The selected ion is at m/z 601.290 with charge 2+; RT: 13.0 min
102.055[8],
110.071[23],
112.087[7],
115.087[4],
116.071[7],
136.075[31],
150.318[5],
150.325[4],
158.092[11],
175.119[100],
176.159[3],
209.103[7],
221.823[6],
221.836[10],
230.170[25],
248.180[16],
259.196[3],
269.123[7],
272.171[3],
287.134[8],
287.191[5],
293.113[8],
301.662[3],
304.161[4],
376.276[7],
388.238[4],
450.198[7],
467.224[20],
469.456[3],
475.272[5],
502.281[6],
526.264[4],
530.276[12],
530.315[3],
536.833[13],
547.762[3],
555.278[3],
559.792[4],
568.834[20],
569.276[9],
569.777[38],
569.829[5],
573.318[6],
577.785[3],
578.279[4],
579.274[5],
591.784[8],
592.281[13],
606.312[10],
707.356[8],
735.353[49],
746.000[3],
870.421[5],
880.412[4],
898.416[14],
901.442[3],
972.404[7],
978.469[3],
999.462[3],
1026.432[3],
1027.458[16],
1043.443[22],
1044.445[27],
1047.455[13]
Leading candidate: (+229.16)-GTSMEYER, 99%
PTMs: a TMT 6/10/11-plex tag on the N-terminus | Elemental formula: C47[13C]4H81N12[15N]O18S | Theoretical neutral mass: 1200.5648 Da | Matched intensity: 52% | Neutral mass: 1200.565 Da | Specificity: one end was not made by the enzyme
Labelled peaks: [(102.055, "imm. E"), (112.087, "imm. R-NH3"), (136.075, "imm. Y"), (158.092, "y1-NH3"), (175.119, "y1"), (230.170, "whole tag"), (259.196, "a1"), (287.134, "y2-NH3"), (287.191, "b1"), (293.113, "int(EY)"), (304.161, "y2"), (388.238, "b2"), (450.198, "y3-NH3"), (467.224, "y3"), (475.272, "b3"), (592.281, "prec-H2O++"), (606.312, "b4"), (707.356, "a5"), (735.353, "b5"), (870.421, "a6"), (880.412, "b6-H2O"), (898.416, "b6"), (999.462, "a7"), (1027.458, "b7")]

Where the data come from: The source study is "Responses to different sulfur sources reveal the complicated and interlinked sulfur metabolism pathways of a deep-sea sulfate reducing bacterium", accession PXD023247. Sampled organism(s): Oceanidesulfovibrio marinus. Conditions of this sample: run type: fraction series; strain: CS1; material: cells. The sample was digested using trypsin. Data were collected with HCD fragmentation on Q Exactive Plus.